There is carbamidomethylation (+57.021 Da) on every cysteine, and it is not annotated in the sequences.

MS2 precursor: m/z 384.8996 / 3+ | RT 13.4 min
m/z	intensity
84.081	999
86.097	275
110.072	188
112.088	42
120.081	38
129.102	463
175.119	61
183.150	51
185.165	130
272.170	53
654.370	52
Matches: {"KVIGTPERPR": "90%"}
PTMs: none
Chemical formula: C50H89N17O14
Precursor error: -0.5 ppm
Intensity explained: 63%
Cleavages seen: 3 of 9
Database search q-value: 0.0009
Assignments:
K-NH3 immonium 84.081
L/I immonium 86.097
R-NH3 immonium 112.088
y1 175.119
y2 272.170
y5 654.370

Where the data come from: The sample comes from Microbacterium sp. LEw-1055. Experimental condition: strain: Viu22. Proteolytic enzyme: trypsin. Acquisition was done on Q Exactive HF.